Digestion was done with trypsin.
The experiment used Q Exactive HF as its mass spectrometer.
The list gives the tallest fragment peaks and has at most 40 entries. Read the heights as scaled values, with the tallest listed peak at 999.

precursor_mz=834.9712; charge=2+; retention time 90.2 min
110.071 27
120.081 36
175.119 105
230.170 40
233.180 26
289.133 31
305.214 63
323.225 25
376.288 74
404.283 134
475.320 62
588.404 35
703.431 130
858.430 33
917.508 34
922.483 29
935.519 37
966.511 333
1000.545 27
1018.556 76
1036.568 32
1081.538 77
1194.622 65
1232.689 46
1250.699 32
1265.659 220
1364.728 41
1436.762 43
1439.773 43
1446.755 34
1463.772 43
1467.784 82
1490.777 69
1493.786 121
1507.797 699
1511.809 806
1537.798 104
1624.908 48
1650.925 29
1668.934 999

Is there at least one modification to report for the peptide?
Yes, report a TMTpro tag on the N-terminus.

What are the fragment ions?
175.119 -> y_1 +R, 966.511 -> y_8, 1081.538 -> y_9 +D, 1194.622 -> y_10 +L, 1265.659 -> y_11 +A, 404.283 -> b_1 +[TMTpro]-V, 475.320 -> b_2 +A, 588.404 -> b_3 +L, 703.431 -> b_4 +D, 935.519 -> b_6 +MT, 1036.568 -> b_7 +T, 1250.699 -> b_9 +LT, 289.133 -> y_2-NH3, 917.508 -> b_6-H2O, 1018.556 -> b_7-H2O, 1232.689 -> b_9-H2O, 376.288 -> a_1, 1668.934 -> prec, 305.214 -> intact tag

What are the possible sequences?
1) [TMTpro]-VALDMTTLTIMR: 99%

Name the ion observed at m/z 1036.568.
At m/z 1036.568 the ion is b_7, which denotes the first 7 residues (VALDMTT), charge 1+.